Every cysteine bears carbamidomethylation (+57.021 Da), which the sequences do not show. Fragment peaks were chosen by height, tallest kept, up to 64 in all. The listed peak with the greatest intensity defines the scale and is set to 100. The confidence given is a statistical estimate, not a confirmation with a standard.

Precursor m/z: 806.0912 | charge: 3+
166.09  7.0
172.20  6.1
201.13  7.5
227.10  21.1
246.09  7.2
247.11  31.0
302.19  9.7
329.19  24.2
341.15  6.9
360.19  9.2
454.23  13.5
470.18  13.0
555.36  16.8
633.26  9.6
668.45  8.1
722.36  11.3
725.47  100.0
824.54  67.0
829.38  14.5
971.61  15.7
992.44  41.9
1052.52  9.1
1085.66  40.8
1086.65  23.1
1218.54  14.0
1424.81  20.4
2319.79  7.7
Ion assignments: 329.19 = y3, 555.36 = y5, 668.45 = y6, 725.47 = y7, 824.54 = y8, 971.61 = y9, 1085.66 = y10, 1424.81 = y13, 247.11 = b2, 360.19 = b3, 829.38 = b7, 992.44 = b8, 1218.54 = b10, 227.10 = internal PE, 341.15 = internal PQD, 454.23 = internal IPQD
Putative IDs:
#1 VM[+15.9949]IPQDEYPEINFVGLLIGPR, firm
Chemical formula: C111H174N26O32S
Calculated monoisotopic mass: 2415.2508 Da
Error: +0.4 ppm
Explained intensity: 80%
From protein: Branchpoint-bridging protein (sf1, A0A0R4IBT0)
Location: 212-232
Order not fixed by the main ion series: V1-M2, P4-E7, P9-E10, G19-R21

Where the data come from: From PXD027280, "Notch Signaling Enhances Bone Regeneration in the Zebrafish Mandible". Taxonomy: Danio rerio. Sample conditions: material: regenerating mandible tissue. The digestion used trypsin. Which instrument? Q Exactive HF. Note that fragments of known charge are reported as if singly charged.